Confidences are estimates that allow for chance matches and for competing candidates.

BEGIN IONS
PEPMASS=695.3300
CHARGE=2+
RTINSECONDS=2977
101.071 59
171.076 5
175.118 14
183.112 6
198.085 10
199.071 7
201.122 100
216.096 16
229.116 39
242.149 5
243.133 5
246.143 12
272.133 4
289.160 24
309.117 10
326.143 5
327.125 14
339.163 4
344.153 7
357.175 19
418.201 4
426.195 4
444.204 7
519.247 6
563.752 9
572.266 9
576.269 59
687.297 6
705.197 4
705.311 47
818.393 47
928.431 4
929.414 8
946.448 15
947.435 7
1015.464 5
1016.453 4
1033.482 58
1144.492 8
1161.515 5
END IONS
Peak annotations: 101.071 -> imm Q; 175.118 -> y(1); 198.085 -> int. QS-H2O; 201.122 -> a(2); 216.096 -> int. QS; 229.116 -> b(2); 242.149 -> int. LQ; 243.133 -> int. LE; 272.133 -> y(2)-NH3; 289.160 -> y(2); 339.163 -> b(3)-H2O; 344.153 -> y(6)-H2O++; 357.175 -> b(3); 418.201 -> y(3); 426.195 -> b(4)-H2O; 444.204 -> b(4); 519.247 -> y(4); 572.266 -> b(5); 576.269 -> y(5); 687.297 -> y(6)-H2O; 705.311 -> y(6); 818.393 -> y(7); 928.431 -> y(8)-H2O; 929.414 -> y(8)-NH3; 946.448 -> y(8); 1015.464 -> y(9)-H2O; 1016.453 -> y(9)-NH3; 1033.482 -> y(9)
Possible peptides:
* DLQSQLEGTENR (prob. 99%)
Modifications: none
Elemental formula: C55H92N18O24
Theoretical neutral mass: 1388.6532 Da
Mass error: -5.6 ppm
Backbone bonds with an ion: 10 of 11
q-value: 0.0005
From protein: LemA family protein (NITMOv2_4640, A0A0K2GJ93)
Residues: 132-143
Taxon: Nitrospira moscoviensis
Residues whose order the peaks leave open: D1-L2

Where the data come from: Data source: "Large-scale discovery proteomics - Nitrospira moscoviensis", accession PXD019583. Derived from Nitrospira moscoviensis. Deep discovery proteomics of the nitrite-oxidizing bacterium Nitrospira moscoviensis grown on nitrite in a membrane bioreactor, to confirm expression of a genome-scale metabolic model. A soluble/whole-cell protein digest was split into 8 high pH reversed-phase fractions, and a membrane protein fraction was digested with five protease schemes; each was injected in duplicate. Experimental condition: run type: fraction series; strain: M-1; genome: NZ_CP011801.1; material: cells; medium: NOB mineral salts medium with nitrite; setting: membrane bioreactor, steady state; extract: soluble protein fraction, high pH reversed-phase fractionated; fraction: high pH fraction 1. Protein cleavage by trypsin. Mass spectrometer used: Q Exactive.